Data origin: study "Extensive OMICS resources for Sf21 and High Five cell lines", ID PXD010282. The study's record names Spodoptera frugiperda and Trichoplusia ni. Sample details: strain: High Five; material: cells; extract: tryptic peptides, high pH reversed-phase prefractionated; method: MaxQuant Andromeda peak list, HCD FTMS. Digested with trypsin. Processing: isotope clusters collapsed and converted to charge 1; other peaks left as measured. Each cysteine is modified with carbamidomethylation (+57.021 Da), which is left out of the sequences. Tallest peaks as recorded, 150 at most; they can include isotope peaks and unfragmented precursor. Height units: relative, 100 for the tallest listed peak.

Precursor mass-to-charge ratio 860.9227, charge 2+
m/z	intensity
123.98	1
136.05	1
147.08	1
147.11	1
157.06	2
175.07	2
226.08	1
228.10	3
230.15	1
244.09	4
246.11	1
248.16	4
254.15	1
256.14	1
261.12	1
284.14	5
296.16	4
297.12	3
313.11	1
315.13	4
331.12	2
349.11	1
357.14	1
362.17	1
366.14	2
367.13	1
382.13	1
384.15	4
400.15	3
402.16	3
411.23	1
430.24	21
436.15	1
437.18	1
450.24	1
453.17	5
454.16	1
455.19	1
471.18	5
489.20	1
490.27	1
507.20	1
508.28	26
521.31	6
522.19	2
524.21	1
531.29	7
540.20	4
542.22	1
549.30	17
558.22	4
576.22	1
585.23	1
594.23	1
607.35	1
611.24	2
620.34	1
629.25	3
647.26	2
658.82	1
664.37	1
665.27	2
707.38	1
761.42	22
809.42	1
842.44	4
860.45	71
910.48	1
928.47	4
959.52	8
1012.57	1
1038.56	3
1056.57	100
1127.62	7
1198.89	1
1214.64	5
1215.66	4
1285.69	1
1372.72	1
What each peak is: 147.11 y1 +K, 248.16 y2 +T, 411.23 y3 +Y, 508.28 y4 +P, 607.35 y5 +V, 761.42 y7 +PG, 959.52 y9 +PT, 1056.57 y10 +P, 1214.64 y12 +SA, 1285.69 y13 +A, 1372.72 y14 +S, 175.07 b2 +SS, 507.20 b6, 594.23 b7 +S, 665.27 b8 +A, 230.15 y2-H2O, 490.27 y4-H2O, 1038.56 y10-H2O, 157.06 b2-H2O, 244.09 b3-H2O, 331.12 b4-H2O, 489.20 b6-H2O, 576.22 b7-H2O, 647.26 b8-H2O, 147.08 a2, 228.10 internal-SSA-H2O, 246.11 internal-SSA, 254.15 internal-PGV, 261.12 internal-PY, 296.16 internal-PPT, 362.17 internal-PYT, 549.30 internal-PPTPGV
Leading candidate: SSSSSASAPPTPGVPYTK - secure, 99%
Modifications: none
Error: -0.4 ppm
Bond coverage: 13 of 17
Protein: NAD(P) transhydrogenase, mitochondrial (LOC113492713, A0A7E5VCW2)
Position in protein: 23-40
Protein's organism: Trichoplusia ni
Termini: one end was not made by the enzyme
Order taken from the database: P10-T11, P12-G13